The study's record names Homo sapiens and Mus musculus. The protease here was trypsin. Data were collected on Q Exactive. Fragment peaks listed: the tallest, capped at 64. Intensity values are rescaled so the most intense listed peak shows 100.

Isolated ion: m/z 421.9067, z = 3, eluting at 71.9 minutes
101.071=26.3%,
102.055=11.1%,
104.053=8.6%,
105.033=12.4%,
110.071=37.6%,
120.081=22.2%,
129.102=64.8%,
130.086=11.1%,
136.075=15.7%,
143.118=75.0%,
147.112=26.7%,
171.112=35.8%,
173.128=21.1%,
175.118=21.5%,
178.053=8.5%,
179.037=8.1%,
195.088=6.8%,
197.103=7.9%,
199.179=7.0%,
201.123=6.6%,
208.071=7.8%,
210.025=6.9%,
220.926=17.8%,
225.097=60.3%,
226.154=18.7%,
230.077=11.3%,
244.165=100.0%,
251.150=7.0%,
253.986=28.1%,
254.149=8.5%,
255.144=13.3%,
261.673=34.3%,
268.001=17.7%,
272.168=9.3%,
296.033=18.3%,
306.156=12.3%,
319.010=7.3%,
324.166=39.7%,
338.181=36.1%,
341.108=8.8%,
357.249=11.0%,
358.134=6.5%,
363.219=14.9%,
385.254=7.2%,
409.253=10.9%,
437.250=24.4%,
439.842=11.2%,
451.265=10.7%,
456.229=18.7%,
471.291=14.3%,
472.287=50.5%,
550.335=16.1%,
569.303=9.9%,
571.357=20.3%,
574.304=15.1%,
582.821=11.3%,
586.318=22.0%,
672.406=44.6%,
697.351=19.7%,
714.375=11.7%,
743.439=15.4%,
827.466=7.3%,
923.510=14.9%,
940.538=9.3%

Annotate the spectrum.
147.11	y1 +K
244.17	y2 +P
357.25	y3 +L
471.29	y4 +N
586.32	y5 +D
714.38	y6 +Q
827.47	y7 +L
940.54	y8 +L
582.82	y10++ +SH
324.17	b3 +VSH
437.25	b4 +L
550.34	b5 +L
129.10	y1-H2O
130.09	y1-NH3
226.15	y2-H2O
697.35	y6-NH3
923.51	y8-NH3
574.30	y10-NH3++
306.16	b3-H2O
409.25	a4
338.18	SHL internal
358.13	QDN internal
451.27	SHLL internal
101.07	Imm-Q
110.07	Imm-H

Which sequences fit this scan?
- VSHLLQDNLPK 0.99